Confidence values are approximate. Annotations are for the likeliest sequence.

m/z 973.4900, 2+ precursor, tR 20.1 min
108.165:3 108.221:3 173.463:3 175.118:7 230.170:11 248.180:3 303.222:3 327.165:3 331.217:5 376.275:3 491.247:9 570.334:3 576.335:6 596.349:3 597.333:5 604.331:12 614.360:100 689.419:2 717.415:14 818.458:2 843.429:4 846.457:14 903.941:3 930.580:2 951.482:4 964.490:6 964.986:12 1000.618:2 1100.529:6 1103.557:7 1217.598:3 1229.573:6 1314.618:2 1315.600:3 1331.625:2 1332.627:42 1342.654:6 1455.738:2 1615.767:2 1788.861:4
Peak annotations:
y1+: 175.118
y5+: 614.360
y7+: 843.429
y9+: 1100.529
y10+: 1229.573
y11+: 1342.654
y12+: 1455.738
y13+: 1615.767
b1+: 331.217
b2+: 491.247
b3+: 604.331
b4+: 717.415
b5+: 846.457
b7+: 1103.557
b8+: 1217.598
b9+: 1332.627
y5-H2O+: 596.349
y5-NH3+: 597.333
b9-H2O+: 1314.618
b9-NH3+: 1315.600
a1+: 303.222
a3+: 576.335
a4+: 689.419
a5+: 818.458
precursor-H2O++: 964.490
precursor-NH3++: 964.986
internal PTQ: 327.165
tag ion: 230.170
Top candidate: [TMT6plex]-TC[Carbamidomethyl]LLEQENDPTQLR
Reliability: confident, 99%
Modifications: a TMT 6/10/11-plex tag on the N-terminus and carbamidomethylation on C2
Error: -6.3 ppm
Matched intensity: 90%
Bond coverage: 9 of 13
Protein match: Acetyl-CoA carboxylase-like protein (CTHT_0021690, G0S3L5)
Residues: 689-702
Species: Chaetomium thermophilum
Observed mass: 1944.965 Da
Order not shown by the fragments: Q6-E7, P10-L13

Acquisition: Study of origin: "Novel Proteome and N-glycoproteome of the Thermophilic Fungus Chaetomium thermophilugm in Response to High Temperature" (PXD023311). organism=Thermochaetoides thermophila. Sample conditions: strain: CGMCC 3.17990; material: mycelium; medium: CCM medium; time: 3 days growth; temperature: 30, 50 and 55 °C mixed in one TMT set; fraction: 8. Peptides were generated by digestion with trypsin. Precursors were fragmented using HCD; instrument: Q Exactive Plus.